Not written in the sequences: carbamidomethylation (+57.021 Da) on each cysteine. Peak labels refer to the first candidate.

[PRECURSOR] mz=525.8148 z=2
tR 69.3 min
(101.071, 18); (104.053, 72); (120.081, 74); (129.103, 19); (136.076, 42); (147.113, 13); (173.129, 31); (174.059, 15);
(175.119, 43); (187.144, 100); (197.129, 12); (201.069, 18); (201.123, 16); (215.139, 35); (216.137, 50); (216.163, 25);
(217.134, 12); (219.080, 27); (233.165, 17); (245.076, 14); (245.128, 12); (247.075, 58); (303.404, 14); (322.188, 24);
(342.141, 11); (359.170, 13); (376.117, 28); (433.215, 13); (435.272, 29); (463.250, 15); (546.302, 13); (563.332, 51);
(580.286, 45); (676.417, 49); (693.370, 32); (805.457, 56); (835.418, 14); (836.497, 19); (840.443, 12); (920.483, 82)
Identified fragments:
ion	m/z
a2+	187.14
imm F	120.08
y2-H2O+	216.14
b2+	215.14
y8+	836.50
y1-H2O+	129.10
y5+	463.25
y1+	147.11
b2-H2O+	197.13
Candidate sequences:
  TLFLLGTASK (confidence 0.90)
Molecular formula: C49H83N11O14
Error: +2.8 ppm
Cleavages seen: 3 of 9
Measured neutral mass: 1049.615 Da
Order not shown by the fragments: T1-L2, F3-L5, G6-S9
Likely also present: MDELQLFR (2+, m/z 526.27): y1+ 175.12, b2+ 247.08, y2+ 322.19, b3+ 376.12, y3+ 435.27, y4+ 563.33, y5+ 676.42, y6+ 805.46, y7+ 920.48

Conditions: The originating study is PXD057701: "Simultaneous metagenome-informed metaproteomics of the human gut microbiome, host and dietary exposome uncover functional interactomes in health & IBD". Organisms in this study: Homo sapiens and Mus musculus. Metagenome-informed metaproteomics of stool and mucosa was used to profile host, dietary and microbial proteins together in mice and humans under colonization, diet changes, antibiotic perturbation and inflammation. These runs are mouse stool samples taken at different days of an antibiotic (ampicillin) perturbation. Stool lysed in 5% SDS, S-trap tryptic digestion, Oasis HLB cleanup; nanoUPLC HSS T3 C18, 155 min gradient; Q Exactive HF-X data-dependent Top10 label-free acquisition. The protease used was trypsin. Dissociation method: HCD.